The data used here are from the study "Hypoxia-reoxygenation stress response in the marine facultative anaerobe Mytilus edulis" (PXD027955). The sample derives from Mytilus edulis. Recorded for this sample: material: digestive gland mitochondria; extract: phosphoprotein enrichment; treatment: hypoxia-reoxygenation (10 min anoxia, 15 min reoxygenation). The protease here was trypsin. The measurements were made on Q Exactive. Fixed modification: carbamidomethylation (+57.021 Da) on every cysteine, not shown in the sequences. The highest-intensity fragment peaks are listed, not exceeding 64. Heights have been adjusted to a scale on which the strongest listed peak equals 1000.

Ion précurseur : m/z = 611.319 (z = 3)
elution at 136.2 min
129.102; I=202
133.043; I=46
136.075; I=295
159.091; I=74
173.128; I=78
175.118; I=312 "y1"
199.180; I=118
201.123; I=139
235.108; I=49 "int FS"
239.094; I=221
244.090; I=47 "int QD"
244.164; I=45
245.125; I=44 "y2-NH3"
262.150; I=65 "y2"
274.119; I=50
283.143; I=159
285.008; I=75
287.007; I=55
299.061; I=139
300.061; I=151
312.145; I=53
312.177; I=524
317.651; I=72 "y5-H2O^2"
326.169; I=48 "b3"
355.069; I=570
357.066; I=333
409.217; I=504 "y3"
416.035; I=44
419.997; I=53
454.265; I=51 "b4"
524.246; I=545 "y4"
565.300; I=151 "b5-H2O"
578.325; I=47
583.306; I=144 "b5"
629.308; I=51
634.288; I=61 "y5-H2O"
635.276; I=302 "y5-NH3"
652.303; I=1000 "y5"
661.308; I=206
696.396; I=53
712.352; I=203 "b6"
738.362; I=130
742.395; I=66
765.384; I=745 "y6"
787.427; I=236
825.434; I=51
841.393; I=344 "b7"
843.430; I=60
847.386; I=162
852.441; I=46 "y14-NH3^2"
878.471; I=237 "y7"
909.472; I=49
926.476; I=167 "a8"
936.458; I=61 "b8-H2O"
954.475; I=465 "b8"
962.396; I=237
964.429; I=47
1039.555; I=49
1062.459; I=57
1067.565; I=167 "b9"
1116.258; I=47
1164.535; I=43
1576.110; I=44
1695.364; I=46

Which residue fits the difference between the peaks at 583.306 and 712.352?
gap=129.046; residue=glutamate (E); residue mass=129.043

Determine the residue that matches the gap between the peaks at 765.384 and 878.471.
Peak-to-peak difference 113.087; matches leucine or isoleucine (L/I), residue mass 113.084.

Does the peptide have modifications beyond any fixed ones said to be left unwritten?
Yes. On the peptide: cyclisation to pyroglutamate on the N-terminus.

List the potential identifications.
1. [-17.0265]-QLTKEEELLLQDFSR (99%)